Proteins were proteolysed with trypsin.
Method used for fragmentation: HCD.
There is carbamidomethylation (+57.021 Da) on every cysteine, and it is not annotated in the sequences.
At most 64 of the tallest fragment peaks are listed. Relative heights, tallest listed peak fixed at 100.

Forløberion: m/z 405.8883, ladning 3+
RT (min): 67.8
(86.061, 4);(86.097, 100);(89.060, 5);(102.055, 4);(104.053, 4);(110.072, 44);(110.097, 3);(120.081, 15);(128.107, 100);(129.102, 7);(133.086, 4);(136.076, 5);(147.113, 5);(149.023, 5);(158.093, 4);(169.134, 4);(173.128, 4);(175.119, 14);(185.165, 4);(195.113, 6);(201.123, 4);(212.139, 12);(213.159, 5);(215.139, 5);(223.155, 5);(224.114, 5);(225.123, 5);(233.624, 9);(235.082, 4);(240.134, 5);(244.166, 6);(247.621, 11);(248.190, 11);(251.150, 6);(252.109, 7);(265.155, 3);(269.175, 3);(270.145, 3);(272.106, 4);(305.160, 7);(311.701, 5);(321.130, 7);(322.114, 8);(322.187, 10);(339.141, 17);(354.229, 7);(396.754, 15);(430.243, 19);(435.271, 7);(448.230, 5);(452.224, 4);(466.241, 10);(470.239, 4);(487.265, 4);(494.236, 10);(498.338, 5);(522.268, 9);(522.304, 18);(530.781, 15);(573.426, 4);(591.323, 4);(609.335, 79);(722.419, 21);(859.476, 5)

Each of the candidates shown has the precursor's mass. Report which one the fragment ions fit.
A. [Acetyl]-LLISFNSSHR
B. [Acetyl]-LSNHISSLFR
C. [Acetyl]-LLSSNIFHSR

Option B.

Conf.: high, 99%
Matched peaks: 86.097 (L/I immonium) | 110.072 (H immonium) | 120.081 (F immonium) | 128.107 (a1) | 158.093 (y1-NH3) | 173.128 (IS-CO internal) | 175.119 (y1) | 201.123 (IS internal) | 215.139 (a2) | 223.155 (HI-CO internal) | 224.114 (NH-CO internal) | 225.123 (b2-H2O) | 247.621 (b4++) | 251.150 (HI internal) | 252.109 (NH internal) | 305.160 (y2-NH3) | 321.130 (SNH-H2O internal) | 322.187 (y2) | 339.141 (SNH internal) | 430.243 (y7++) | 435.271 (y3) | 452.224 (SNHI internal) | 466.241 (a4) | 487.265 (y8++) | 494.236 (b4) | 522.268 (y9-NH3++) | 522.304 (y4) | 530.781 (y9++) | 591.323 (y5-H2O) | 609.335 (y5) | 722.419 (y6) | 859.476 (y7)